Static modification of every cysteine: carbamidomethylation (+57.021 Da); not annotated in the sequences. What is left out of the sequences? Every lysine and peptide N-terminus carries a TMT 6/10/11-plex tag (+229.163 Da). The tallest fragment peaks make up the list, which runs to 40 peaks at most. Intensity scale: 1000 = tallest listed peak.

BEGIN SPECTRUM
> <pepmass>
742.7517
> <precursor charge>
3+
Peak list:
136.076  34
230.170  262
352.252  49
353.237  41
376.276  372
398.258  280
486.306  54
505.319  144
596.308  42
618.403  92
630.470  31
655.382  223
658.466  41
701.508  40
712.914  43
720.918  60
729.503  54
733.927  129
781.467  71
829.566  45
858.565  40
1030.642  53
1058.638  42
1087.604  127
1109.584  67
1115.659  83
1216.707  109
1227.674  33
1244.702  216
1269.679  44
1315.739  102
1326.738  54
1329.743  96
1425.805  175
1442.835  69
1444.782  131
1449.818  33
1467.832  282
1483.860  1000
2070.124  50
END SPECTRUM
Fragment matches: 376.276 y1 +K, 505.319 y2 +E, 618.403 y3 +I, 781.467 y4 +Y, 658.466 b2 +KA, 729.503 b3 +A, 486.306 b5++ +QN, 1058.638 b6 +S, 1115.659 b7 +G, 1244.702 b8 +E, 1315.739 b9 +A, 1444.782 b10 +E, 1227.674 b8-NH3, 630.470 a2, 701.508 a3, 1030.642 a6, 1216.707 a8, 136.076 imm Y, 230.170 intact tag
Call: KAAQNSGEAEYIEK as its M+1 isotope (confidence 0.90)
PTMs: only the fixed ones
Chemical formula: C89[13C]12H164N21[15N]3O31
Calculated mass: 2224.2308 Da
Explained intensity: 40%
Cleavages seen: 11 of 13

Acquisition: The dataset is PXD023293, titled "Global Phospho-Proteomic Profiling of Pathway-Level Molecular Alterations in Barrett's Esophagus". The sample analysed here came from Homo sapiens. Conditions of this sample: material: esophageal biopsy; multiplexed: Barrett's esophagus, paired adjacent normal and non-Barrett's control biopsies. The sample was digested using trypsin. Source instrument: Q Exactive HF-X. Where isotope peaks gave a fragment's charge, it was converted to its singly charged m/z.